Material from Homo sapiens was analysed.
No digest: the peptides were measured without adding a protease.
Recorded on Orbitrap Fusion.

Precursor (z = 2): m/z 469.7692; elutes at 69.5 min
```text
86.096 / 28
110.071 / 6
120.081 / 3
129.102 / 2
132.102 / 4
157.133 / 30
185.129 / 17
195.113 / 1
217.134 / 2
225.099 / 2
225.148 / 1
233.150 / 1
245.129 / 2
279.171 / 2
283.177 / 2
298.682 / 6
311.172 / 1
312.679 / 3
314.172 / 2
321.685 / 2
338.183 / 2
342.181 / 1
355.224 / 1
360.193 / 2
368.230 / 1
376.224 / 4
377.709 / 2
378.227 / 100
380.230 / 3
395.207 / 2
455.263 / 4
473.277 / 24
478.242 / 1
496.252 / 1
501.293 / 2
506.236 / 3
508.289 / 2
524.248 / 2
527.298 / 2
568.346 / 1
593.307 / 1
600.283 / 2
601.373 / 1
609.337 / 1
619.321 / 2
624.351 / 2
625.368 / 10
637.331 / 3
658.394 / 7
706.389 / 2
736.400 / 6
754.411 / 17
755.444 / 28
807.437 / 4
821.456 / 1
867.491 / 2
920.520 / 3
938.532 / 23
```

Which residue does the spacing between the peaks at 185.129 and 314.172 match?
With a residue mass of 129.043, glutamate (E) matches the gap of 129.043.

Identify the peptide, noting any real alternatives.
ALEGLSHLV 0.99

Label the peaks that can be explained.
86.096 -> L/I immonium | 110.071 -> H immonium | 157.133 -> a2+ | 185.129 -> b2+ | 314.172 -> b3+ | 338.183 -> internal LSH | 368.230 -> y3+ | 377.709 -> y7++ | 395.207 -> internal GLSH | 455.263 -> y4+ | 568.346 -> y5+ | 625.368 -> y6+ | 736.400 -> y7-H2O+ | 754.411 -> y7+ | 821.456 -> b8+ | 867.491 -> y8+ | 938.532 -> p+

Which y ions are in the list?
y3, y4, y5, y6, y7 and y8.

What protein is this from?
Nucleoporin NDC1 (NDC1, Q9BTX1), residues 564 to 572.